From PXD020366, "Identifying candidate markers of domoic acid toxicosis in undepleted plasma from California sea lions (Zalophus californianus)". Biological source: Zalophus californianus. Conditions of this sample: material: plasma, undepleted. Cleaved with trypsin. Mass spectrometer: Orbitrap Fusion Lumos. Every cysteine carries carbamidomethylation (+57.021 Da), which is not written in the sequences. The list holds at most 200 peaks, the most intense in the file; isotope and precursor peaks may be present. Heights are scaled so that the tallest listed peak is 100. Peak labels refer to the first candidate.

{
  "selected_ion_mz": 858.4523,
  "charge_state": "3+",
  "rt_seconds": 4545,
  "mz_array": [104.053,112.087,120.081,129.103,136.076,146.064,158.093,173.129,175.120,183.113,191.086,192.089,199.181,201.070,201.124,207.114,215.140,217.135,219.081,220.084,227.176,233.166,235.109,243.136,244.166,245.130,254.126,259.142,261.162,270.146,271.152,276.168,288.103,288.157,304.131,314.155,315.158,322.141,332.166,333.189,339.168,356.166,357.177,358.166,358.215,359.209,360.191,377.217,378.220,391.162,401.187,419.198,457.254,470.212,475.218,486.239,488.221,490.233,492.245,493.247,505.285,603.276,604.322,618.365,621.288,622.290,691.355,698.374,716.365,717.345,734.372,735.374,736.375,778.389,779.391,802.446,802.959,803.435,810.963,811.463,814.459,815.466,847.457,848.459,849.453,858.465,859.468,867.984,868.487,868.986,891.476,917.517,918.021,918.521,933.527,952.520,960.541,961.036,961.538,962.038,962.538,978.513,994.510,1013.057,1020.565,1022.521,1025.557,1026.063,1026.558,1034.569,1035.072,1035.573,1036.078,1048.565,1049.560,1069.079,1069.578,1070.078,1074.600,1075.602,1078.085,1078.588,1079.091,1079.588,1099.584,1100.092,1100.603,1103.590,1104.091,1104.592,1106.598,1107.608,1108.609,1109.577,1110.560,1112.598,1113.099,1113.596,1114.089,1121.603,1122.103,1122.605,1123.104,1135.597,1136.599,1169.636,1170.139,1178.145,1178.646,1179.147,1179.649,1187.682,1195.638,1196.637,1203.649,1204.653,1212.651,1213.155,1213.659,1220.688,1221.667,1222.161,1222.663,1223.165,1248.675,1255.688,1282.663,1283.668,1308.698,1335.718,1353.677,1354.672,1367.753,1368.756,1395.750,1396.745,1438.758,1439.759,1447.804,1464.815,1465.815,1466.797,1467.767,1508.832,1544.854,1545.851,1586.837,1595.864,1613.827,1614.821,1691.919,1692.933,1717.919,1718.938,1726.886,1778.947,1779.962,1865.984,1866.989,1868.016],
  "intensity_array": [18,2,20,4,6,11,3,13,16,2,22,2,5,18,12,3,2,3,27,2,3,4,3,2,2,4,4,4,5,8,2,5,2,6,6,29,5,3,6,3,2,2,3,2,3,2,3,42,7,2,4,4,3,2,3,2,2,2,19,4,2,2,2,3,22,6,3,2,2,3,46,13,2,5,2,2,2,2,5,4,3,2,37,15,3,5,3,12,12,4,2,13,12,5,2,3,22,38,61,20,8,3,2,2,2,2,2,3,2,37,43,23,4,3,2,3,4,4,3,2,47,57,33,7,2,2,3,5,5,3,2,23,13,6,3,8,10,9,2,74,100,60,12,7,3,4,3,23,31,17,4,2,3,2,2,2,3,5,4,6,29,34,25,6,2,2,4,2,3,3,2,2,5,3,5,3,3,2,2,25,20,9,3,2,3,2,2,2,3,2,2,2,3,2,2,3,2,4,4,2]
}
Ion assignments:
175.120: y1 +R
276.168: y2 +T
377.217: y3 +T
492.245: y4 +D
621.288: y5 +E
734.372: y6 +L
847.457: y7 +I
960.541: y8 +L
1107.608: y9 +F
1220.688: y10 +L
1367.753: y11 +F
1464.815: y12 +P
810.963: y13^2 +R
867.984: y14^2 +N
917.517: y15^2 +V
961.036: y16^2 +S
1034.569: y17^2 +F
1078.085: y18^2 +S
1121.603: y19^2 +S
1178.145: y20^2 +L
1221.667: y21^2 +S
219.081: b2 +MS
332.166: b3 +L
419.198: b4 +S
1353.677: b12
1613.827: b14 +LF
158.093: y1-NH3
259.142: y2-NH3
359.209: y3-H2O
360.191: y3-NH3
475.218: y4-NH3
603.276: y5-H2O
716.365: y6-H2O
717.345: y6-NH3
802.446: y13-NH3^2
952.520: y16-NH3^2
1025.557: y17-H2O^2
1026.063: y17-NH3^2
1069.079: y18-H2O^2
1112.598: y19-H2O^2
1169.636: y20-NH3^2
1212.651: y21-H2O^2
1213.155: y21-NH3^2
201.070: b2-H2O
314.155: b3-H2O
401.187: b4-H2O
488.221: b5-H2O
191.086: a2
173.129: internal SL-CO
183.113: internal SL-H2O
199.181: internal LI-CO
201.124: internal SL
207.114: internal SF-CO
215.140: internal LE-CO
217.135: internal PF-CO
227.176: internal LI
233.166: internal FL-CO
235.109: internal SF
243.136: internal LE
245.130: internal PF
261.162: internal FL
270.146: internal SLS-H2O
271.152: internal NR
288.157: internal SLS
304.131: internal SSF-H2O
322.141: internal SSF
358.215: internal PFL
457.254: internal SVNR
505.285: internal PFLF
618.365: internal PFLFL
104.053: immonium M
112.087: immonium R-NH3
120.081: immonium F
192.089: a2 isotope
220.084: b2 isotope
315.158: b3-H2O isotope
378.220: y3 isotope
493.247: y4 isotope
622.290: y5 isotope
735.374: y6 isotope
736.375: y6 2nd isotope
811.463: y13^2 isotope
848.459: y7 isotope
868.487: y14^2 isotope
868.986: y14^2 2nd isotope
918.021: y15^2 isotope
918.521: y15^2 2nd isotope
961.538: y16^2 isotope
962.038: y16^2 2nd isotope
962.538: y16^2 3rd isotope
1026.558: y17-NH3^2 isotope
1035.072: y17^2 isotope
1035.573: y17^2 2nd isotope
1036.078: y17^2 3rd isotope
1069.578: y18-H2O^2 isotope
1070.078: y18-H2O^2 2nd isotope
1078.588: y18^2 isotope
1079.091: y18^2 2nd isotope
1079.588: y18^2 3rd isotope
1108.609: y9 isotope
1113.099: y19-H2O^2 isotope
1113.596: y19-H2O^2 2nd isotope
1114.089: y19-H2O^2 3rd isotope
1122.103: y19^2 isotope
1122.605: y19^2 2nd isotope
1123.104: y19^2 3rd isotope
1170.139: y20-NH3^2 isotope
1178.646: y20^2 isotope
1179.147: y20^2 2nd isotope
1179.649: y20^2 3rd isotope
1213.659: y21-NH3^2 isotope
1222.161: y21^2 isotope
1222.663: y21^2 2nd isotope
1223.165: y21^2 3rd isotope
1354.672: b12 isotope
1368.756: y11 isotope
1465.815: y12 isotope
1614.821: b14 isotope
Peptide: MSLSSFSVNRPFLFLILEDTTR
ID confidence: 99%
Modified residues: none
Calculated monoisotopic mass: 2572.3359 Da
Matched intensity: 87%
Backbone bonds with an ion: 21 of 21
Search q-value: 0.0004
Neutral mass: 2572.335 Da